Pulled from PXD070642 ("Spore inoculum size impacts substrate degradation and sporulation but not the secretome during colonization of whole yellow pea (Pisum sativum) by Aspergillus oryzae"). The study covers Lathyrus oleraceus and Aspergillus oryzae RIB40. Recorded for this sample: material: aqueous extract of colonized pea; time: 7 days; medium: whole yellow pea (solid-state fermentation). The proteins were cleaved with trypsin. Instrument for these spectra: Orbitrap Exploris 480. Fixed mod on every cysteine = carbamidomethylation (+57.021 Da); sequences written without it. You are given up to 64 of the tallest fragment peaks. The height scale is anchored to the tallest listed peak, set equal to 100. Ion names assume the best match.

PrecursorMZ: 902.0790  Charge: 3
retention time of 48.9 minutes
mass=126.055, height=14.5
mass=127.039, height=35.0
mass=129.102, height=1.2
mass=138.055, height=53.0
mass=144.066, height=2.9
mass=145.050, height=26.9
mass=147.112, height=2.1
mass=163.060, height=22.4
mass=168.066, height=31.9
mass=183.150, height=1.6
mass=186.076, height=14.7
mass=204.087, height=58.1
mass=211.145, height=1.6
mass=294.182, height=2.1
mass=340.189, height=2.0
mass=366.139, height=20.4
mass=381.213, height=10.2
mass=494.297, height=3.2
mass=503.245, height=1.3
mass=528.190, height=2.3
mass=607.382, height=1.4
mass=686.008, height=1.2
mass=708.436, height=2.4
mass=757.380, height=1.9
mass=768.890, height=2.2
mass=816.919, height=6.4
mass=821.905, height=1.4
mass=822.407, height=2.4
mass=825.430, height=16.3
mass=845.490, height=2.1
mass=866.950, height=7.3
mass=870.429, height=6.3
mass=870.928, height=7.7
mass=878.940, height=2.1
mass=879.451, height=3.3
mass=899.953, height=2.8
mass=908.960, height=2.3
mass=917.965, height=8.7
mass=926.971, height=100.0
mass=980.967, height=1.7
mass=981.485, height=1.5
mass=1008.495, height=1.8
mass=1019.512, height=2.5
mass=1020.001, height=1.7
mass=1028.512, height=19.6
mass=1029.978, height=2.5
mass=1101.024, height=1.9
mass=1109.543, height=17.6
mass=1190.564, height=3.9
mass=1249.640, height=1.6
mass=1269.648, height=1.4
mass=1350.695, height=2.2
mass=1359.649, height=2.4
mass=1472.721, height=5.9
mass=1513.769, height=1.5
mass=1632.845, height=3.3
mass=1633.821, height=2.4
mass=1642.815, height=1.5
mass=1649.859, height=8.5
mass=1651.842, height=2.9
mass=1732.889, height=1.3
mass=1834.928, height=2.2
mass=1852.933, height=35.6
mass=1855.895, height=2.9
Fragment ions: 129.102 = y1-H2O, 138.055 = HexNAc fragment oxonium, 144.066 = HexNAc fragment oxonium, 147.112 = y1, 168.066 = HexNAc-2H2O oxonium, 183.150 = a2, 186.076 = HexNAc-H2O oxonium, 204.087 = HexNAc oxonium, 211.145 = b2, 294.182 = y2, 340.189 = b3, 366.139 = HexHexNAc oxonium, 381.213 = y3, 494.297 = y4, 528.190 = Hex2HexNAc oxonium, 607.382 = y5, 686.008 = Y2^3+, 708.436 = y6, 768.890 = y13^2+, 825.430 = Y0^2+, 845.490 = y7, 926.971 = Y1^2+, 1028.512 = Y2^2+, 1109.543 = Y3^2+, 1190.564 = Y4^2+, 1269.648 = b11, 1649.859 = Y0, 1852.933 = Y1
Candidates, best first:
#1 LPEYTSN(+1054.37)HTLISFK (very likely, 90%)
Modifications: an N-glycan of composition HexNAc2Hex4 on N7; Molecular formula: C116H182N20O53; Precursor error: -0.3 ppm; Explained intensity: 68%; Protein: Inactive AA13 family lytic polysaccharide monooxygenase (AA13, Q2U8Y3); Neutral mass: 2703.215 Da; Residues the ladder does not order: Y4-N7